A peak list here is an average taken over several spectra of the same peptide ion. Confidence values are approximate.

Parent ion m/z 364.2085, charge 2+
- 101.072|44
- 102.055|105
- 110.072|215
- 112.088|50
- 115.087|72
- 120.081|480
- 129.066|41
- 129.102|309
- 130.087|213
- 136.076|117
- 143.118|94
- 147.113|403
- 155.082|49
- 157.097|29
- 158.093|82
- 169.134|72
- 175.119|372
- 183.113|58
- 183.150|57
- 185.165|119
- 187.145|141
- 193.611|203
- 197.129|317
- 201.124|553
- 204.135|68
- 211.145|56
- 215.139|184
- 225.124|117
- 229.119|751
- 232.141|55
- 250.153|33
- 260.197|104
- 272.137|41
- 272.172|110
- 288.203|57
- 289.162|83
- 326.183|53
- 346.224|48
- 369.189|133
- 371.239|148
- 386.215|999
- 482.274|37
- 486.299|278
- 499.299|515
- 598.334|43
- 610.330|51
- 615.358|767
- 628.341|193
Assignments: y(1) = 175.119, y(2) = 232.141, y(3) = 289.162, y(4) = 386.215, y(4) 2+ = 193.611, y(5) = 499.299, y(5) 2+ = 250.153, y(6) = 628.341, b(2) = 229.119, y(1)-NH3 = 158.093, y(3)-NH3 = 272.137, y(4)-NH3 = 369.189, y(5)-NH3 = 482.274, y(6)-H2O = 610.330, a(2) = 201.124, internal-PG = 155.082, internal-LP-CO = 183.150, internal-LP = 211.145, imm E = 102.055, imm R-NH3 = 112.088
Proposed peptide: VELPGGR (0.99)
Molecular formula: C31H54N10O10 | Calculated monoisotopic mass: 726.4024 Da | Share of listed intensity explained: 48% | Cleavages seen: 6 of 6 | Order taken from the database: none

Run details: The sample originates from Escherichia coli. The fragmentation method was HCD.